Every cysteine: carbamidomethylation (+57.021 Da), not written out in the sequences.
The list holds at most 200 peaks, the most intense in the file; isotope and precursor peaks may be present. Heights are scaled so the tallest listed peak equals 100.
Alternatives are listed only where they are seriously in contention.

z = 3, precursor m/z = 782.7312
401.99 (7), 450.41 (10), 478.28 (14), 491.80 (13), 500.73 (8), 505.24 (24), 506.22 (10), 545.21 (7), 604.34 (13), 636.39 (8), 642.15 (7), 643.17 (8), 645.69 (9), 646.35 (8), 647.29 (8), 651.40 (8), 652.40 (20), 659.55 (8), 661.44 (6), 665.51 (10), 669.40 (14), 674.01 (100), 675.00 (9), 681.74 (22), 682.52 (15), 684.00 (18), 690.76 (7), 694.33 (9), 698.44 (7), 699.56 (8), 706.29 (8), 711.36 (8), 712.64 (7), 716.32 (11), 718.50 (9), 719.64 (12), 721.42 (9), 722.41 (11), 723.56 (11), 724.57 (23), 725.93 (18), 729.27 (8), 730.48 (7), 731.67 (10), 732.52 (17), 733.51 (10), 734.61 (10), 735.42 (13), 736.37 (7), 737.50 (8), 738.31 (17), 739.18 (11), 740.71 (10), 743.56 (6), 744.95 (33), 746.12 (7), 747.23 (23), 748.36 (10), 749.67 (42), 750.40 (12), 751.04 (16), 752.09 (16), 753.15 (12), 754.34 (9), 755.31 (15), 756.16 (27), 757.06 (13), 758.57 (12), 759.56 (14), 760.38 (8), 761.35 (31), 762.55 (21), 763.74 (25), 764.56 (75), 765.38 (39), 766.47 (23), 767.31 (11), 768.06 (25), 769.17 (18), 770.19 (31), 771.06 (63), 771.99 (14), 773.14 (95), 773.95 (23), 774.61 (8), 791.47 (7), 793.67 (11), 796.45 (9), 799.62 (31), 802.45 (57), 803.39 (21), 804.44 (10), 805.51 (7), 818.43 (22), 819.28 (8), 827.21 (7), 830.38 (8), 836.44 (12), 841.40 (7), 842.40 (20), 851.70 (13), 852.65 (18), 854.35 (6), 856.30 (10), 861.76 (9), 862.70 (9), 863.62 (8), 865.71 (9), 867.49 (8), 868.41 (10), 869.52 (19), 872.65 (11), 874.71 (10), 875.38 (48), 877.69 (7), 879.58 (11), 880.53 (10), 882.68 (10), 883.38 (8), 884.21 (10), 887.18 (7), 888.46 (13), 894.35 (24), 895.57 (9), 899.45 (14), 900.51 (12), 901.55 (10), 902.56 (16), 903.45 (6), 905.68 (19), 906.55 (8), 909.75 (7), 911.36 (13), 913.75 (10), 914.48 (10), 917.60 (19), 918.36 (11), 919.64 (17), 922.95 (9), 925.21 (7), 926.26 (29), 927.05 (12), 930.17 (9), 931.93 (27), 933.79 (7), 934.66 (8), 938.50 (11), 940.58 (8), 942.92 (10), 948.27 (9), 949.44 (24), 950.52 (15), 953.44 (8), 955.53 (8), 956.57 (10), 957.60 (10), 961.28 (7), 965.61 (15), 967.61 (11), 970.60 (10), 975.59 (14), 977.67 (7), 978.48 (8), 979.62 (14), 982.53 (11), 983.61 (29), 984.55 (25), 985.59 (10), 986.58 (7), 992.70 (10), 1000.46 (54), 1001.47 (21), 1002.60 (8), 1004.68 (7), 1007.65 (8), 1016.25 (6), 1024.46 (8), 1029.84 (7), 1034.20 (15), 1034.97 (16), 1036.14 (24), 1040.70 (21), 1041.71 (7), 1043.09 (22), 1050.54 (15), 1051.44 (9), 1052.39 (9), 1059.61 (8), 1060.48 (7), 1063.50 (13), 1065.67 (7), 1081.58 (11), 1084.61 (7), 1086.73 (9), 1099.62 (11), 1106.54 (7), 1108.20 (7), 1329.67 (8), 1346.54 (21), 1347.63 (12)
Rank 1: QPIGVSGM(+15.99)ITPWNFPNAMITR
Confidence: strong
Could also be: none
Modifications: oxidation on M8; Elemental formula: C105H164N28O29S2; Theoretical neutral mass: 2345.1660 Da; Intensity explained: 18%; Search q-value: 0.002; Precursor neutral mass: 2345.172 Da; Stretches of unproven order: Q1-I3, G4-G7, M8-I9, P11-W12, P15-M18
Ion assignments: y7 802.45 | y8 949.44 | y9 1063.50 | y11 1346.54 | y11(2+) 674.01 | y12(2+) 724.57 | y14(2+) 854.35 | y18(2+) 1004.68 | b9 899.45 | b10 1000.46 | b14(2+) 773.14 | b18(2+) 979.62 | b19(2+) 1036.14 | b20(2+) 1086.73 | y7 isotope 803.39 | y8 isotope 950.52 | b10 isotope 1001.47 | y11 isotope 1347.63

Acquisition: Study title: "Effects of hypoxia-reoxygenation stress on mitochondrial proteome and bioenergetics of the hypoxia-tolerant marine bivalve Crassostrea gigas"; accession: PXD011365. The sample originates from Magallana gigas. The sample: material: gill mitochondria; extract: phosphoprotein-enriched mitochondrial proteins. Digested with trypsin. Ions fragmented via CID. Fragment masses are of low resolution, good to about 0.5 m/z.